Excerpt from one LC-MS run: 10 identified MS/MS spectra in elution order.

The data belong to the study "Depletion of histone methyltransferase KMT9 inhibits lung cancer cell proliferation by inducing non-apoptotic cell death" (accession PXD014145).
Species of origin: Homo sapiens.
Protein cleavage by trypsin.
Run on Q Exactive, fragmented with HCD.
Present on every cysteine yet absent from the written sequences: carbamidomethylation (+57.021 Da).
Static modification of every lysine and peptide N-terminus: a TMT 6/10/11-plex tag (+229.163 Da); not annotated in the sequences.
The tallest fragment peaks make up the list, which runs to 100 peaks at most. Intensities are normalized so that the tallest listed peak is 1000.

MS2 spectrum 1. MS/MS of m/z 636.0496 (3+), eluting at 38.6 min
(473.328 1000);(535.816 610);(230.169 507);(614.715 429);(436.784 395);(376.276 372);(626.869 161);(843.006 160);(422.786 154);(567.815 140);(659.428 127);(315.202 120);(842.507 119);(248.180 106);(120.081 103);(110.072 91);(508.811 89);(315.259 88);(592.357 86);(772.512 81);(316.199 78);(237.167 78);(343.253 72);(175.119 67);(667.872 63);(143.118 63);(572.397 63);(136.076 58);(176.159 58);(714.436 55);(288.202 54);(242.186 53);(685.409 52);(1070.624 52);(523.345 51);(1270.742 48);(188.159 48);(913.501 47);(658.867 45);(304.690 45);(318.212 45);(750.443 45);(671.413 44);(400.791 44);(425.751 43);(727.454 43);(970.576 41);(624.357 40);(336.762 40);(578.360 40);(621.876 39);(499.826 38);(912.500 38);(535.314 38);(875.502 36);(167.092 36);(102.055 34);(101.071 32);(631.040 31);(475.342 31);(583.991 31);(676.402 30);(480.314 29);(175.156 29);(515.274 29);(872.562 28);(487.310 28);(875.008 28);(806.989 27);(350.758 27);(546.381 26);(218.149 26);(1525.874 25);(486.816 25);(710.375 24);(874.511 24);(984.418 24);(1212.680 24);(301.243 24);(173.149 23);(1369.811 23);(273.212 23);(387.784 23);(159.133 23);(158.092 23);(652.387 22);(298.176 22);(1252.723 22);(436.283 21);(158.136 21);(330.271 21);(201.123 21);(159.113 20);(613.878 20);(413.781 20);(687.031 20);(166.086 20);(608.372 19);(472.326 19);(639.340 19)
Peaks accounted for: 376.276 (y1 +K); 473.328 (y2 +P); 237.167 (y2++); 572.397 (y3 +V); 659.428 (y4 +S); 772.512 (y5 +I); 343.253 (b1 +I); 350.758 (b2++ +K); 872.562 (b4 +GD); 436.784 (b4++); 567.815 (b6++ +M[+15.9949]D); 624.357 (b7++ +I); 667.872 (b8++ +S); 970.576 (y7-CH4SO); 1070.624 (b6-CH4SO); 1270.742 (b8-CH4SO); 658.867 (b8-H2O++); 1369.811 (b9-CH4SO); 315.259 (a1); 614.715 (precursor-CH4SO+++); 230.169 (cleaved tag)
Possible sequences:
* IKGDM[+15.9949]DISVPK (almost certain)
Elemental formula: C76[13C]12H151N16[15N]3O24S
Organism: Homo sapiens
Order taken from the database: G3-D4, M5-D6

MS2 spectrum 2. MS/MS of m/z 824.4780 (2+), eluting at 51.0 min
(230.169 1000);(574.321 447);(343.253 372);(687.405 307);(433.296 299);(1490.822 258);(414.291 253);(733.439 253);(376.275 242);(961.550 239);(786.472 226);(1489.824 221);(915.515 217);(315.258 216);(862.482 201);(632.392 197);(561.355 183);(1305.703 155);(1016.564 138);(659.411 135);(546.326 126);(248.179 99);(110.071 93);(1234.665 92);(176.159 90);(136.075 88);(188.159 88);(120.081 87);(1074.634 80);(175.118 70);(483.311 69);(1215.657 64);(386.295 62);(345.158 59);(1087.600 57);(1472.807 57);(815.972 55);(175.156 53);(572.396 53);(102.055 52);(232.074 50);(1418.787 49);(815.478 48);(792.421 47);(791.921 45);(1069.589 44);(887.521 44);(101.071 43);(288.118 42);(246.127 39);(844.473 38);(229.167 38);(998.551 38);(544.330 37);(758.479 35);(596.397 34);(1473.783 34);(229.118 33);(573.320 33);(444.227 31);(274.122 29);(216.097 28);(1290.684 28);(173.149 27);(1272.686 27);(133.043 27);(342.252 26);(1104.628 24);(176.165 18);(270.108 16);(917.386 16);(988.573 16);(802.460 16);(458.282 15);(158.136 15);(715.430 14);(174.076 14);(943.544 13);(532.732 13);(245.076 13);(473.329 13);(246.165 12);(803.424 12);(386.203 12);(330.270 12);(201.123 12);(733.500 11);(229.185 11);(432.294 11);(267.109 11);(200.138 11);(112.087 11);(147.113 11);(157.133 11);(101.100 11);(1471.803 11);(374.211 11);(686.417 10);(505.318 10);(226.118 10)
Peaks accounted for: 376.275 (y1 +K); 433.296 (y2 +G); 561.355 (y3 +Q); 632.392 (y4 +A); 733.439 (y5 +T); 862.482 (y6 +E); 961.550 (y7 +V); 1074.634 (y8 +I); 1234.665 (y9 +C); 1305.703 (y10 +A); 343.253 (b1 +L); 414.291 (b2 +A); 574.321 (b3 +C); 687.405 (b4 +I); 786.472 (b5 +V); 915.515 (b6 +E); 1016.564 (b7 +T); 1087.600 (b8 +A); 1215.657 (b9 +Q); 1272.686 (b10 +G); 544.330 (y3-NH3); 715.430 (y5-H2O); 844.473 (y6-H2O); 943.544 (y7-H2O); 998.551 (b7-H2O); 1069.589 (b8-H2O); 315.258 (a1); 386.295 (a2); 546.326 (a3); 659.411 (a4); 758.479 (a5); 887.521 (a6); 988.573 (a7); 815.478 (precursor-H2O++); 815.972 (precursor-NH3++); 201.123 (internal-VE-CO); 229.118 (internal-VE); 232.074 (internal-AC); 246.127 (internal-CI-CO); 274.122 (internal-CI); 345.158 (internal-ACI); 444.227 (internal-ACIV); 101.071 (imm(Q)); 102.055 (imm(E)); 133.043 (imm(C(cam))); 230.169 (cleaved tag)
Possible sequences:
* LACIVETAQGK (almost certain)
Elemental formula: C66[13C]8H128N16[15N]2O21S
Organism: Homo sapiens
Order taken from the database: none

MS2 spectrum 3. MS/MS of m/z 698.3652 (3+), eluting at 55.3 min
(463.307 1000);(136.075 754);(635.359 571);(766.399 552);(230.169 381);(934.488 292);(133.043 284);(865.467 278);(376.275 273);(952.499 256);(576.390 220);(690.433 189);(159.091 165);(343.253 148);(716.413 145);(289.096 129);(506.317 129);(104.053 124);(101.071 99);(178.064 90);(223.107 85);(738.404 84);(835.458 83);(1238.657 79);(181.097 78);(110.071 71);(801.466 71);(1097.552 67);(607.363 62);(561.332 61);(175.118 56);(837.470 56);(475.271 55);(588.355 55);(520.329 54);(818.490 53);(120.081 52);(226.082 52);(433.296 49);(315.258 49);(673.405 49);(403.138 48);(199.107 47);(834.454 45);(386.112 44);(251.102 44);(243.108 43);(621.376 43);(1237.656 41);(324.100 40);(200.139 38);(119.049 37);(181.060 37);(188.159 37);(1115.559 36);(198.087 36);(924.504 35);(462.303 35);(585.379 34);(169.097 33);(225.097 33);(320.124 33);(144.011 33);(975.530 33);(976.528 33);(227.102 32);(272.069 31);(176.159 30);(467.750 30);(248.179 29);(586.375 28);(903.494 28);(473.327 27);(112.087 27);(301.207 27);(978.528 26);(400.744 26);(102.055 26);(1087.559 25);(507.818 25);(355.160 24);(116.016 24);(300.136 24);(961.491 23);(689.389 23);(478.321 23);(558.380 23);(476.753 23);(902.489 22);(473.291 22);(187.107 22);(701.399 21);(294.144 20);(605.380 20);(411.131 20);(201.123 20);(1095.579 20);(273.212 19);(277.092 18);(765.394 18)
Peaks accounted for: 376.275 (y1 +K); 463.307 (y2 +S); 576.390 (y3 +I); 690.433 (y4 +N); 818.490 (y5 +Q); 978.528 (y6 +C); 343.253 (b1 +L); 506.317 (b2 +Y); 635.359 (b3 +E); 766.399 (b4 +M); 865.467 (b5 +V); 952.499 (b6 +S); 1115.559 (b7 +Y); 558.380 (y3-H2O); 673.405 (y4-NH3); 801.466 (y5-NH3); 400.744 (y5-H2O++); 961.491 (y6-NH3); 934.488 (b6-H2O); 1097.552 (b7-H2O); 315.258 (a1); 478.321 (a2); 607.363 (a3); 738.404 (a4); 837.470 (a5); 924.504 (a6); 169.097 (internal-VS-H2O); 187.107 (internal-VS); 201.123 (internal-IS); 223.107 (internal-SY-CO); 243.108 (internal-QN); 251.102 (internal-SY); 289.096 (internal-CQ); 324.100 (internal-YC); 403.138 (internal-CQN); 411.131 (internal-SYC); 101.071 (imm(Q)); 102.055 (imm(E)); 104.053 (imm(M)); 133.043 (imm(C(cam))); 136.075 (imm(Y)); 230.169 (cleaved tag)
Possible sequences:
* LYEMVSYCQNISK (almost certain)
Elemental formula: C87[13C]8H151N19[15N]2O27S2
Organism: Homo sapiens
Order taken from the database: none

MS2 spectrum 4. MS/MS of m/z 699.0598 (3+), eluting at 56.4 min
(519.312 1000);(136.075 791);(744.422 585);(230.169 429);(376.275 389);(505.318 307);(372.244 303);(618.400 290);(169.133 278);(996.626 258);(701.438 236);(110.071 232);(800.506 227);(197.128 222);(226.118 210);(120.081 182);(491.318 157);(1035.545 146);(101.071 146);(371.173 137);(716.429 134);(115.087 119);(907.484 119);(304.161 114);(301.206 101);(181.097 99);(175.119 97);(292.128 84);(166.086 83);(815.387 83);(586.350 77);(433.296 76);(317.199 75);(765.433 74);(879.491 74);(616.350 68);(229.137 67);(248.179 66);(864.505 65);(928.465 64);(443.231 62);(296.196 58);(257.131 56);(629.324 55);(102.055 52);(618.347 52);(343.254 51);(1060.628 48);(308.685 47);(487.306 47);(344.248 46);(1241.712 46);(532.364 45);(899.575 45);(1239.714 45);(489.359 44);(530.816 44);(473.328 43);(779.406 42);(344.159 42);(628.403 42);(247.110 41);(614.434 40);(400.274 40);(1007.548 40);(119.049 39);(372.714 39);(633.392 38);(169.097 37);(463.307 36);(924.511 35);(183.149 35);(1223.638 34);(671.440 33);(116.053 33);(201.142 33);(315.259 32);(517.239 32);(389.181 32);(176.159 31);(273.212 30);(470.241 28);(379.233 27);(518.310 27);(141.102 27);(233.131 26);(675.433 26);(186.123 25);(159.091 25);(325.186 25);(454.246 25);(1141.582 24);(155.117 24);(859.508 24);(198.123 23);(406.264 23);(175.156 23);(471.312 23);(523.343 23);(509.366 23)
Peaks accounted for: 376.275 (y1 +K); 505.318 (y2 +E); 618.400 (y3 +L); 765.433 (y4 +M[+15.9949]); 864.505 (y5 +V); 1060.628 (y7 +PV); 530.816 (y7++); 301.206 (b1 +A); 372.244 (b2 +A); 519.312 (b3 +F); 744.422 (b5 +PQ); 907.484 (b6 +Y); 1035.545 (b7 +Q); 487.306 (y2-H2O); 701.438 (y4-CH4SO); 800.506 (y5-CH4SO); 899.575 (y6-CH4SO); 996.626 (y7-CH4SO); 273.212 (a1); 344.248 (a2); 491.318 (a3); 716.429 (a5); 879.491 (a6); 1007.548 (a7); 169.133 (internal-PV-CO); 197.128 (internal-PV); 198.123 (internal-PQ-CO); 226.118 (internal-PQ); 247.110 (internal-VM[+15.9949]); 292.128 (internal-QY); 296.196 (internal-PVV); 325.186 (internal-QPV); 389.181 (internal-PQY); 443.231 (internal-PVVM[+15.9949]); 517.239 (internal-PQYQ); 101.071 (imm(Q)); 102.055 (imm(E)); 120.081 (imm(F)); 136.075 (imm(Y)); 230.169 (cleaved tag)
Possible sequences:
* AAFPQYQPVVM[+15.9949]LEK (almost certain)
Elemental formula: C92[13C]8H157N19[15N]2O25S
Organism: Homo sapiens
Order taken from the database: P4-Q5, P8-V9

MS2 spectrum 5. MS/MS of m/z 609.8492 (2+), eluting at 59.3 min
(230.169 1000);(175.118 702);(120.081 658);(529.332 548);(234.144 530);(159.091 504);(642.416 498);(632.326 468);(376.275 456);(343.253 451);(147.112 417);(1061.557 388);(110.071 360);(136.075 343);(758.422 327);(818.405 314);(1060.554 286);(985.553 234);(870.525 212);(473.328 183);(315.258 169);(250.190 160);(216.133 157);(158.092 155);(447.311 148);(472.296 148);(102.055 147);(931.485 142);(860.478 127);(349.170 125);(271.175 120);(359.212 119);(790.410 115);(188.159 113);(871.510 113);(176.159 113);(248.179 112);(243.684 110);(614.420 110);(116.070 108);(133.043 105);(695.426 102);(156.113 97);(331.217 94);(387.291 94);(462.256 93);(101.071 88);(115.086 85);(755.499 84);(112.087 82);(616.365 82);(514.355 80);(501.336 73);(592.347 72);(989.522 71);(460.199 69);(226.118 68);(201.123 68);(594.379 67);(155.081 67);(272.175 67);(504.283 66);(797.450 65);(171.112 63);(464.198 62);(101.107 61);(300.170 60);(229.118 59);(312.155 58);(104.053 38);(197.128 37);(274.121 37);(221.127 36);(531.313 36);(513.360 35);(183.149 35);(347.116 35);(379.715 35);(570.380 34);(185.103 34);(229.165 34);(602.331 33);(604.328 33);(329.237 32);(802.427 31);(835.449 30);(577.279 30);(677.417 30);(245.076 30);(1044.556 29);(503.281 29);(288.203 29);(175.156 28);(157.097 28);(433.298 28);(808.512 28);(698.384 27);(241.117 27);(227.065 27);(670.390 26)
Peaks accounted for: 175.118 (y1 +R); 288.203 (y2 +L); 860.478 (y6); 359.212 (b1 +E); 472.296 (b2 +L); 632.326 (b3 +C); 818.405 (b4 +W); 931.485 (b5 +L); 158.092 (y1-NH3); 271.175 (y2-NH3); 331.217 (a1); 604.328 (a3); 790.410 (a4); 460.199 (internal-LCW); 102.055 (imm(E)); 112.087 (imm(R-NH3)); 133.043 (imm(C(cam))); 159.091 (imm(W)); 230.169 (cleaved tag)
Possible sequences:
* ELCWLLR (almost certain)
Elemental formula: C53[13C]4H92N13[15N]O13S
Organism: Homo sapiens
Order taken from the database: none

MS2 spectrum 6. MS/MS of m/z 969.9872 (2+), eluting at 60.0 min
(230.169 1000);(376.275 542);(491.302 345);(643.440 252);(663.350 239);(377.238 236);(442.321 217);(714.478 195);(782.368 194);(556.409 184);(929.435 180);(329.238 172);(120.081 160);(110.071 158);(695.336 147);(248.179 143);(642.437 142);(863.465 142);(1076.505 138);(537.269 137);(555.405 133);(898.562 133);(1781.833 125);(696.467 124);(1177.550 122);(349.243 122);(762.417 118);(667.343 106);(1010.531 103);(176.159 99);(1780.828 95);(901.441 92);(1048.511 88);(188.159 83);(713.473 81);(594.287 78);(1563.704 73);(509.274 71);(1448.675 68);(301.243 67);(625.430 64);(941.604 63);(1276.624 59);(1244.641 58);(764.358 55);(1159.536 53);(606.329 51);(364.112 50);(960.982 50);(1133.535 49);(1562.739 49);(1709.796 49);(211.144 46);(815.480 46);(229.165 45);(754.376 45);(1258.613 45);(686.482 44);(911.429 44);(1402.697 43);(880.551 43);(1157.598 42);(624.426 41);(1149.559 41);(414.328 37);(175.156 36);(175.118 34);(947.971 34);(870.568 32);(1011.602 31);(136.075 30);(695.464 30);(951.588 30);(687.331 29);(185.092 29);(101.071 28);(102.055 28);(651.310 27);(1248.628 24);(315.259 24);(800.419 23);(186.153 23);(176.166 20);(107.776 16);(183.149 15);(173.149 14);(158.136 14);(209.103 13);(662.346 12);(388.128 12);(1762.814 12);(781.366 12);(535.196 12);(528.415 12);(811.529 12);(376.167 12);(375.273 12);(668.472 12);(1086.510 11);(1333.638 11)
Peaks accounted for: 376.275 (y1 +K); 491.302 (y2 +D); 606.329 (y3 +D); 663.350 (y4 +G); 762.417 (y5 +V); 863.465 (y6 +T); 1010.531 (y7 +F); 1157.598 (y8 +F); 1244.641 (y9 +S); 1402.697 (y11 +GT); 1562.739 (y12 +C); 377.238 (b1 +F); 537.269 (b2 +C); 594.287 (b3 +G); 695.336 (b4 +T); 782.368 (b5 +S); 929.435 (b6 +F); 1076.505 (b7 +F); 1177.550 (b8 +T); 1276.624 (b9 +V); 1333.638 (b10 +G); 1448.675 (b11 +D); 1563.704 (b12 +D); 764.358 (b5-H2O); 911.429 (b6-H2O); 1159.536 (b8-H2O); 1258.613 (b9-H2O); 349.243 (a1); 509.274 (a2); 667.343 (a4); 754.376 (a5); 901.441 (a6); 1048.511 (a7); 1149.559 (a8); 1248.628 (a9); 960.982 (precursor-H2O++); 120.081 (imm(F)); 230.169 (cleaved tag)
Possible sequences:
* FCGTSFFTVGDDK (almost certain)
Elemental formula: C82[13C]8H133N17[15N]2O26S
Organism: Homo sapiens
Order taken from the database: none

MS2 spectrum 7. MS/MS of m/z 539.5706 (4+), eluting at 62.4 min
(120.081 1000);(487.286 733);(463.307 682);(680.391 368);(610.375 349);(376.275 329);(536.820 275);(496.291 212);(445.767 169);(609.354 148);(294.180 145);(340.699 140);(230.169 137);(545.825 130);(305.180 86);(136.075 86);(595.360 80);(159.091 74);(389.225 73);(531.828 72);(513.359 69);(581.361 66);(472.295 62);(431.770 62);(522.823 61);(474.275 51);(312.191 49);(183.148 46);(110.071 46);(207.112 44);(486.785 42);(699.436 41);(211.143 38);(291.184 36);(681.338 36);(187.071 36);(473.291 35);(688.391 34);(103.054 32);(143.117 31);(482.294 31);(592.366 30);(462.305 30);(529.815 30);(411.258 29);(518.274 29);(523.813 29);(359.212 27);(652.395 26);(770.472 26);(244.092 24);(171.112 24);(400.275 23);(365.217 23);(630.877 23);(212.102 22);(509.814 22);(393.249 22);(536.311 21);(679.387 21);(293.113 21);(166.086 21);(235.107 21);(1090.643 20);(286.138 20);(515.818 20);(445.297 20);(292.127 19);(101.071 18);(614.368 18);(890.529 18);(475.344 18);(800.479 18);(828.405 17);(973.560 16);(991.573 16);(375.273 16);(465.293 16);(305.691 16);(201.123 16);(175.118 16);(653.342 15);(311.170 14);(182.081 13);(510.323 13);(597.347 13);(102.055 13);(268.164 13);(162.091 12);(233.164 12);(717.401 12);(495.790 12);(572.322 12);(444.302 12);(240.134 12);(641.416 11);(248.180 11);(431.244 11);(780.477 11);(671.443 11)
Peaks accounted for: 376.275 (y1 +K); 463.307 (y2 +S); 610.375 (y3 +F); 305.691 (y3++); 780.477 (y5 +GL); 359.212 (b1 +E); 472.295 (b2 +L); 609.354 (b3 +H); 305.180 (b3++); 680.391 (b4 +A); 340.699 (b4++); 389.225 (b5++ +P); 890.529 (b6 +L); 445.767 (b6++); 991.573 (b7 +T); 496.291 (b7++); 1090.643 (b8 +V); 545.825 (b8++); 595.360 (b9++ +V); 630.877 (b10++ +A); 688.391 (b11++ +D); 445.297 (y2-H2O); 592.366 (y3-H2O); 973.560 (b7-H2O); 487.286 (b7-H2O++); 536.820 (b8-H2O++); 679.387 (b11-H2O++); 444.302 (a2); 581.361 (a3); 652.395 (a4); 143.117 (internal-VA-CO); 171.112 (internal-VA); 183.148 (internal-PL-CO); 187.071 (internal-AD); 201.123 (internal-TV); 207.112 (internal-FS-CO); 211.143 (internal-PL); 235.107 (internal-FS); 244.092 (internal-ADG); 286.138 (internal-VAD); 294.180 (internal-PLT-H2O); 312.191 (internal-PLT); 411.258 (internal-PLTV); 510.323 (internal-PLTVV); 102.055 (imm(E)); 110.071 (imm(H)); 120.081 (imm(F)); 230.169 (cleaved tag)
Possible sequences:
* ELHAPLTVVADGLFSK (almost certain)
Elemental formula: C94[13C]8H165N21[15N]2O27
Organism: Homo sapiens
Order taken from the database: G12-L13

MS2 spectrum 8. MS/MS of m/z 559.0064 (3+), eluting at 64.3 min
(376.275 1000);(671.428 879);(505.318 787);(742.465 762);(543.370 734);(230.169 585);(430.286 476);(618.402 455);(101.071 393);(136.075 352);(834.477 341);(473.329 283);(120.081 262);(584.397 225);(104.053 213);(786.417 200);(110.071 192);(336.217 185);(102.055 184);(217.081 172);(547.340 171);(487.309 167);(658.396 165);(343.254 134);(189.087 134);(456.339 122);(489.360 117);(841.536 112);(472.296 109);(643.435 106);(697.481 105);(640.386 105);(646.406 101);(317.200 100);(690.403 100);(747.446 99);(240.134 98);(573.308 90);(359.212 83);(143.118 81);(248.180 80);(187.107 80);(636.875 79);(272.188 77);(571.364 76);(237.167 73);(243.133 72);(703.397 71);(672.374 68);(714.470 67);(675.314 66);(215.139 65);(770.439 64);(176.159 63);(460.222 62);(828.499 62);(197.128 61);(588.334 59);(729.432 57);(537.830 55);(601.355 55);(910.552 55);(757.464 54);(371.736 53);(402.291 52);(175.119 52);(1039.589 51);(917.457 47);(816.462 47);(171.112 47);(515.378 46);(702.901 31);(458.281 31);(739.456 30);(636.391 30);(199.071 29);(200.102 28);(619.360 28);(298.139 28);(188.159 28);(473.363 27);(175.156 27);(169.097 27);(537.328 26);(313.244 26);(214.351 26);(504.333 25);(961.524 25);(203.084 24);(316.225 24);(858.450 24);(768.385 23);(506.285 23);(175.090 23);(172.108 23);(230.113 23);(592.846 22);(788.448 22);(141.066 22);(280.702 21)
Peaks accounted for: 376.275 (y1 +K); 505.318 (y2 +E); 618.402 (y3 +L); 747.446 (y4 +E); 834.477 (y5 +S); 317.200 (b1 +S); 430.286 (b2 +L); 543.370 (b3 +L); 671.428 (b4 +Q); 742.465 (b5 +A); 841.536 (b6 +V); 487.309 (y2-H2O); 729.432 (y4-H2O); 816.462 (y5-H2O); 910.552 (b7-H2O); 1039.589 (b8-H2O); 402.291 (a2); 515.378 (a3); 643.435 (a4); 714.470 (a5); 143.118 (internal-AV-CO); 169.097 (internal-VS-H2O); 171.112 (internal-AV); 172.108 (internal-QA-CO); 187.107 (internal-VS); 189.087 (internal-SE-CO); 199.071 (internal-SE-H2O); 200.102 (internal-QA); 215.139 (internal-EL-CO); 217.081 (internal-SE); 243.133 (internal-EL); 101.071 (imm(Q)); 102.055 (imm(E)); 230.169 (cleaved tag)
Possible sequences:
* SLLQAVSELEK (almost certain)
Elemental formula: C69[13C]8H133N15[15N]2O23
Organism: Homo sapiens
Order taken from the database: none

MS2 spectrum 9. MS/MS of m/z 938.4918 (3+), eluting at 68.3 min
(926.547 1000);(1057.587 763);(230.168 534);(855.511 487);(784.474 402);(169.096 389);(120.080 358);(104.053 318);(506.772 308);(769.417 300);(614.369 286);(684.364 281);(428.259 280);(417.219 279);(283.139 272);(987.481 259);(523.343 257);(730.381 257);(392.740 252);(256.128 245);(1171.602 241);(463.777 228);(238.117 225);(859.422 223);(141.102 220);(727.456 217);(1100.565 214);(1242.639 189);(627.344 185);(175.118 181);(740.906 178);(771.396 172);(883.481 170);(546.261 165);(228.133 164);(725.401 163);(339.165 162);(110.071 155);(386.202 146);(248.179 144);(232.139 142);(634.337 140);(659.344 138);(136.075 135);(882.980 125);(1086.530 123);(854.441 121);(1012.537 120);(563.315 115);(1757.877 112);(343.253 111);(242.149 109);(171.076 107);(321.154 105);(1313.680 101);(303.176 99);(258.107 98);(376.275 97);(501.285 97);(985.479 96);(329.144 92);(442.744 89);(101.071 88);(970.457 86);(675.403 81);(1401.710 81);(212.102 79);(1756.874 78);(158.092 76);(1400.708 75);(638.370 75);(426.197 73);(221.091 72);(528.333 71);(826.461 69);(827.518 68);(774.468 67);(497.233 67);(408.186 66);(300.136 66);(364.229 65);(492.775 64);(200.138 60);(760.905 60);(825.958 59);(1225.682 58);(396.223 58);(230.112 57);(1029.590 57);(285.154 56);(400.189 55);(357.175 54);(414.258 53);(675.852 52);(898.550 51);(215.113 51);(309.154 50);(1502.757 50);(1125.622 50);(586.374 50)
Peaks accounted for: 175.118 (y1 +R); 232.139 (y2 +G); 303.176 (y3 +A); 417.219 (y4 +N); 546.261 (y5 +E); 659.344 (y6 +L); 730.381 (y7 +A); 859.422 (y8 +E); 987.481 (y9 +Q); 1100.565 (y10 +L); 1171.602 (y11 +A); 1242.639 (y12 +A); 1313.680 (y13 +A); 1400.708 (y14 +S); 1756.874 (y18); 501.285 (b3 +PSS); 614.369 (b4 +L); 727.456 (b5 +L); 784.474 (b6 +G); 855.511 (b7 +A); 926.547 (b8 +A); 1057.587 (b9 +M); 1225.682 (b11 +PA); 158.092 (y1-NH3); 215.113 (y2-NH3); 400.189 (y4-NH3); 970.457 (y9-NH3); 586.374 (a4); 827.518 (a7); 898.550 (a8); 1029.590 (a9); 141.102 (internal-PA-CO); 169.096 (internal-PA); 212.102 (internal-SAA-H2O); 230.112 (internal-SAA); 238.117 (internal-PAS-H2O); 242.149 (internal-LQ); 256.128 (internal-PAS); 258.107 (internal-QE); 300.136 (internal-AMP); 329.144 (internal-QEA); 339.165 (internal-LEN-H2O); 357.175 (internal-LEN); 101.071 (imm(Q)); 104.053 (imm(M)); 230.168 (cleaved tag); 1401.710 (y14 isotope); 1757.877 (y18 isotope)
Possible sequences:
* PSSLLGAAMPASTSAAALQEALENAGR (almost certain)
Elemental formula: C116[13C]4H202N33[15N]O41S
Organism: Homo sapiens
Order taken from the database: P1-S3, P10-A11, S12-T13

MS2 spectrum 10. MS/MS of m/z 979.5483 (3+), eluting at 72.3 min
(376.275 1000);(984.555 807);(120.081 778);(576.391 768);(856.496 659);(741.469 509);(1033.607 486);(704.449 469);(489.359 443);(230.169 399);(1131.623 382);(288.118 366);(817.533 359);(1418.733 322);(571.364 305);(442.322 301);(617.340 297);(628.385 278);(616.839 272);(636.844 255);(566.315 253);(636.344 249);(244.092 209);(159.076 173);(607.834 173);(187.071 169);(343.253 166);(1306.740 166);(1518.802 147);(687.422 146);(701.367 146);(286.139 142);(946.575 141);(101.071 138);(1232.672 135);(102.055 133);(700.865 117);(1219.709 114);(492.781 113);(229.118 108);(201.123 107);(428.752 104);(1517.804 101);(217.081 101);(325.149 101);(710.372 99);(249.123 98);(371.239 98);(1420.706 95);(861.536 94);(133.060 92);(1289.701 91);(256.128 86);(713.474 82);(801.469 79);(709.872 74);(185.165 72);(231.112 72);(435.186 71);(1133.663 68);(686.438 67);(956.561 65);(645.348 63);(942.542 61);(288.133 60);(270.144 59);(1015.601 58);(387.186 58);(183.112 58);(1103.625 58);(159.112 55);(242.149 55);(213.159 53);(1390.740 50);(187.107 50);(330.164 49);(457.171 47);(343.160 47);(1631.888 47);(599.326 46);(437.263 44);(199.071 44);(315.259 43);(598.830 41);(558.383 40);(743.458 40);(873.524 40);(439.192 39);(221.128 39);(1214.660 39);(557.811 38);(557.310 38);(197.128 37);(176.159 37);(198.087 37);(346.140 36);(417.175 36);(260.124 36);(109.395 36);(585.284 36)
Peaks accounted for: 376.275 (y1 +K); 489.359 (y2 +L); 576.391 (y3 +S); 704.449 (y4 +Q); 817.533 (y5 +L); 946.575 (y6 +E); 1033.607 (y7 +S); 1219.709 (y9 +SV); 1306.740 (y10 +S); 343.253 (b1 +L); 442.322 (b2 +V); 571.364 (b3 +E); 628.385 (b4 +G); 741.469 (b5 +L); 856.496 (b6 +D); 984.555 (b7 +Q); 1131.623 (b8 +F); 1232.672 (b9 +T); 1289.701 (b10 +G); 1418.733 (b11 +E); 1517.804 (b12 +V); 558.383 (y3-H2O); 686.438 (y4-H2O); 687.422 (y4-NH3); 1015.601 (y7-H2O); 1214.660 (b9-H2O); 315.259 (a1); 713.474 (a5); 956.561 (a7); 1103.625 (a8); 1390.740 (a11); 159.076 (internal-TG); 159.112 (internal-SV-CO); 183.112 (internal-IS-H2O); 185.165 (internal-VI-CO); 187.071 (internal-EG); 187.107 (internal-SV); 199.071 (internal-SE-H2O); 201.123 (internal-IS); 213.159 (internal-VI); 217.081 (internal-SE); 221.128 (internal-FT-CO); 229.118 (internal-VE); 231.112 (internal-FT-H2O); 242.149 (internal-LQ); 244.092 (internal-DQ); 249.123 (internal-FT); 286.139 (internal-VEG); 288.118 (internal-TGE); 330.164 (internal-SEL); 387.186 (internal-TGEV); 435.186 (internal-FTGE); 101.071 (imm(Q)); 102.055 (imm(E)); 120.081 (imm(F)); 230.169 (cleaved tag); 1518.802 (b12 isotope)
Possible sequences:
* LVEGLDQFTGEVISSVSELQSLK (almost certain)
Elemental formula: C125[13C]8H220N28[15N]2O43
Organism: Homo sapiens
Order taken from the database: S15-V16